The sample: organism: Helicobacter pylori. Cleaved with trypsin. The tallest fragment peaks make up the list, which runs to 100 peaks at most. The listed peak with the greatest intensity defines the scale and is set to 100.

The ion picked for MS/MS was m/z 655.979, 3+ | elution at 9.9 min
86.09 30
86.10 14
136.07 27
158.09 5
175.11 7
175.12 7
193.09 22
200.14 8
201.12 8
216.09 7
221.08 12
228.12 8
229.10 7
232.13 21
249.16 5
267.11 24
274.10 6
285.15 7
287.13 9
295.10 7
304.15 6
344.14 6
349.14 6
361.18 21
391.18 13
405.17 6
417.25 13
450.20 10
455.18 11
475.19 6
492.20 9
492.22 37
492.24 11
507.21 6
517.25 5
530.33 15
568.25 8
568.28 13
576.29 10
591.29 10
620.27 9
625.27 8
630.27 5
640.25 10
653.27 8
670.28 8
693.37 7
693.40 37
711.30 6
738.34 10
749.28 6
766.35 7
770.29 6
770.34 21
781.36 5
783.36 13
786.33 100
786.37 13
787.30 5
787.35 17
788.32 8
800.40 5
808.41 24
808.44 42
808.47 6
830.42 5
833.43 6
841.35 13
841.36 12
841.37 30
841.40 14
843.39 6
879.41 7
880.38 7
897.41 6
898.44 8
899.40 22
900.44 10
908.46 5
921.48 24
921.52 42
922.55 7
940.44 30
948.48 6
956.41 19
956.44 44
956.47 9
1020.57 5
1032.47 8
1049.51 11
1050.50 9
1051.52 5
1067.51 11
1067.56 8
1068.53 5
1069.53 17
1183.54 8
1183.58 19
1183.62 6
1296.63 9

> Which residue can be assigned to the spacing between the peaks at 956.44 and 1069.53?
The gap comes to 113.09. The residue that fits is leucine or isoleucine (L/I), residue mass 113.08.

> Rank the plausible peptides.
#1 GYTNAYINLGIMYMEGR: 0.99

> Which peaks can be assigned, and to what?
86.09  immonium L/I
158.09  y1-NH3+
175.12  y1+
193.09  a2+
221.08  b2+
232.13  y2+
287.13  int TNA
344.14  y3-NH3+
349.14  int NAY
361.18  y3+
450.20  y7++
475.19  y4-NH3+
492.22  y4+
507.21  b5+
653.27  b6-NH3+
670.28  b6+
766.35  b7-NH3+
783.36  b7+
786.33  y6+
787.35  y6+ 13C
879.41  b8-H2O+
880.38  b8-NH3+
897.41  b8+
899.40  y7+
956.44  y8+
1049.51  b10-H2O+
1050.50  b10-NH3+
1051.52  y9-H2O+
1067.51  b10+
1068.53  b10+ 13C
1069.53  y9+
1183.58  y10+
1296.63  y11+